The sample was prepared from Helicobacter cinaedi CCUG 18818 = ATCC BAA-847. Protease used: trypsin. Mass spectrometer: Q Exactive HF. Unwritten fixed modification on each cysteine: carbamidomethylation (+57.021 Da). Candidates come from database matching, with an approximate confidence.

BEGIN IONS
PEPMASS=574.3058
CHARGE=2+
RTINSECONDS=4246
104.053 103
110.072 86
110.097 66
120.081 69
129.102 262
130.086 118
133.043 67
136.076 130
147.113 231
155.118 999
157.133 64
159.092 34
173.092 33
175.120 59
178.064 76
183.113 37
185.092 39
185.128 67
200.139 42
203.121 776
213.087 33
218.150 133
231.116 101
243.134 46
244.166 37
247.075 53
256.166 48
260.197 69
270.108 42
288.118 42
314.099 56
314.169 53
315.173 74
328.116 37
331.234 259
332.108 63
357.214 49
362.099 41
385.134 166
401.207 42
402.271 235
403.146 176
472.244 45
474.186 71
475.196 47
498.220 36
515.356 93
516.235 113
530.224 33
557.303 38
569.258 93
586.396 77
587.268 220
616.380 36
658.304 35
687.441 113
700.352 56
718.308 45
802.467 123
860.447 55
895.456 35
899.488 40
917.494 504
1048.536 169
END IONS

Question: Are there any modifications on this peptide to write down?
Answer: None to report.

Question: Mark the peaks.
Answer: y1 +K = 147.113, y2 +A = 218.150, y3 +L = 331.234, y4 +A = 402.271, y5 +I = 515.356, y6 +A = 586.396, y7 +T = 687.441, y8 +D = 802.467, y9 +D = 917.494, y10 +M = 1048.536, b2 +VM = 231.116, y1-18 = 129.102, y1-17 = 130.086, y2-18 = 200.139, y9-18 = 899.488, a2 = 203.121, internal AI-28 = 157.133, internal TA = 173.092, internal AI = 185.128, internal MD = 247.075, internal AIA = 256.166, internal DTA-18 = 270.108, internal DTA = 288.118, internal DDT-18 = 314.099, internal DDT = 332.108, internal TAIA = 357.214, internal MDD = 362.099, internal DTAI = 401.207, internal DDTA = 403.146, imm. M = 104.053

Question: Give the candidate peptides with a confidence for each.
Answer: VMDDTAIALAK
Match confidence: 99%

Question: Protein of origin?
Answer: Uridylate kinase (pyrH, A0AAI8QGE7), residues 194 to 204.